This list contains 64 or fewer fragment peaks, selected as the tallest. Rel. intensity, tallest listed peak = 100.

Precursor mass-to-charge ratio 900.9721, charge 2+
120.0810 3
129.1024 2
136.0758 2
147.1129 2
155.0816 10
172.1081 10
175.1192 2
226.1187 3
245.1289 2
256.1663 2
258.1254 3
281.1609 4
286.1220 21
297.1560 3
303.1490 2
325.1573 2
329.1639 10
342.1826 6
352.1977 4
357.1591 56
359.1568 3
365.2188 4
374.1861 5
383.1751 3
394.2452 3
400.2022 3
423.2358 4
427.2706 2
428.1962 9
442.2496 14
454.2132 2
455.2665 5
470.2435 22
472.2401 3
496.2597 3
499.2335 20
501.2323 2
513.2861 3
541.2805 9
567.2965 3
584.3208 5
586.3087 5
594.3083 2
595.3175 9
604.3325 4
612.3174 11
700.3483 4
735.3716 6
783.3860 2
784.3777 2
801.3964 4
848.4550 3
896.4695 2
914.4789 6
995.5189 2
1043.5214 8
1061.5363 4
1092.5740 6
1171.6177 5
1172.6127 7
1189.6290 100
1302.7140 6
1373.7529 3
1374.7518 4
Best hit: AAPGMAIPPFIMNTLEK [very high, 99%]
Bonds covered: 10 of 16; Source protein: Sideroflexin-1 (SFXN1, Q9H9B4); Residues: 237-253; Measured neutral mass: 1799.930 Da; Order not fixed by the main ion series: A1-G4, N13-E16
Peaks accounted for: 147.1129: y1, 604.3325: y5, 735.3716: y6, 848.4550: y7, 995.5189: y8, 1092.5740: y9, 1189.6290: y10, 595.3175: y10^2, 1302.7140: y11, 1373.7529: y12, 297.1560: b4, 428.1962: b5, 499.2335: b6, 612.3174: b7, 129.1024: y1-H2O, 1171.6177: y10-H2O, 1172.6127: y10-NH3, 594.3083: b7-H2O, 400.2022: a5, 584.3208: a7, 155.0816: PG internal, 226.1187: APG internal, 245.1289: PF internal, 286.1220: PGM internal, 342.1826: PPF internal, 357.1591: APGM internal, 455.2665: IPPF internal, 470.2435: PGMAI internal, 567.2965: PGMAIP internal, 586.3087: PPFIM internal, 700.3483: PPFIMN internal, 120.0810: imm. F, 1374.7518: y12 iso1

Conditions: Biological source: Homo sapiens. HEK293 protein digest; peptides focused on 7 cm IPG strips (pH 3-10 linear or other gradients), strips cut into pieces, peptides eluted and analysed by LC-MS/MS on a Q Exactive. Sample details: run type: fraction series; strain: HEK293; material: cells; dose: 250 µg peptide; fraction: 05. For these spectra the fragmentation method was HCD.